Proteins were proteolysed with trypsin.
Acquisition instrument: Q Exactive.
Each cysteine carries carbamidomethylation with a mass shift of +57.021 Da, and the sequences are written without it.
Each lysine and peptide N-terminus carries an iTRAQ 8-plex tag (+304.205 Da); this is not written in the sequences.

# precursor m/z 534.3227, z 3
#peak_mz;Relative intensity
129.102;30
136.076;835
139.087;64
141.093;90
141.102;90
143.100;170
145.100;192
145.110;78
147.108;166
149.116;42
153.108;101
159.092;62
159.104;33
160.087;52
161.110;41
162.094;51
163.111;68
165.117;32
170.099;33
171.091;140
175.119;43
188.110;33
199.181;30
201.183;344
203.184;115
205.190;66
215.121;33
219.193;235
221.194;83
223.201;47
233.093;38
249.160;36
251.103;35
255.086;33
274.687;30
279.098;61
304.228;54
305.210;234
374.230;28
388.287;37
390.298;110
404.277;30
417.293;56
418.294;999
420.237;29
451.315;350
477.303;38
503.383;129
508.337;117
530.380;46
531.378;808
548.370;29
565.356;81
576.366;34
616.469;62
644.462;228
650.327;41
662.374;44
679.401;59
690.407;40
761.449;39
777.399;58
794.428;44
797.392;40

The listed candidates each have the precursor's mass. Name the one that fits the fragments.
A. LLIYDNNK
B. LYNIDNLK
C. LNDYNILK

A - LLIYDNNK.

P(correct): 0.99
Peak assignments: {"418.294": "b1", "136.076": "imm. Y", "531.378": "b2", "451.315": "y1", "305.210": "whole tag", "644.462": "b3", "503.383": "a2", "390.298": "a1", "565.356": "y2", "616.469": "a3", "279.098": "internal YD", "679.401": "y3", "777.399": "y4-NH3", "794.428": "y4", "662.374": "y3-NH3", "251.103": "internal YD-CO"}